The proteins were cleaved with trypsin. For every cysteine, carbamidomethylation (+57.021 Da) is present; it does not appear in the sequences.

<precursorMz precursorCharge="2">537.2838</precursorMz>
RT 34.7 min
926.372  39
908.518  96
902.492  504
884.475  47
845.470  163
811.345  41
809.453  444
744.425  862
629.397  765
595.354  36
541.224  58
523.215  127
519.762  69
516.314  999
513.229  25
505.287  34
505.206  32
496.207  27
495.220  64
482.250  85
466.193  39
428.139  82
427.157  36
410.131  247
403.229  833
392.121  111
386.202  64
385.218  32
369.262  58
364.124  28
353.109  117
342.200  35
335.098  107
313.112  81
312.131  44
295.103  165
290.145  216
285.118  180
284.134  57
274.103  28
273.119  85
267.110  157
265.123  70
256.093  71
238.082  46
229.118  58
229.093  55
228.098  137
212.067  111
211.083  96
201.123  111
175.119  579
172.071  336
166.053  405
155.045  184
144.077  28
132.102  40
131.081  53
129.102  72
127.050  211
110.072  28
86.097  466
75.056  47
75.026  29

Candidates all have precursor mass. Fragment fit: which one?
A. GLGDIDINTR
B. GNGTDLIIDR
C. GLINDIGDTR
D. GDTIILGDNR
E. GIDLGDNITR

B = GNGTDLIIDR. Count of matched b and y ions: 1 for A, 10 for B, 1 for C, 2 for D and 1 for E.

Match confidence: 99%
Matched peaks:
m/z 86.097: imm. L/I
m/z 144.077: a2
m/z 155.045: b2-NH3
m/z 172.071: b2
m/z 175.119: y1
m/z 201.123: int DL-CO
m/z 211.083: b3-H2O
m/z 212.067: b3-NH3
m/z 229.093: b3
m/z 229.118: int DL
m/z 256.093: int GTD-H2O
m/z 273.119: y2-NH3
m/z 274.103: int GTD
m/z 290.145: y2
m/z 312.131: b4-H2O
m/z 313.112: b4-NH3
m/z 342.200: int DLI
m/z 385.218: y3-H2O
m/z 386.202: y3-NH3
m/z 403.229: y3
m/z 427.157: b5-H2O
m/z 428.139: b5-NH3
m/z 516.314: y4
m/z 541.224: b6-NH3
m/z 629.397: y5
m/z 744.425: y6
m/z 845.470: y7
m/z 884.475: y8-H2O
m/z 902.492: y8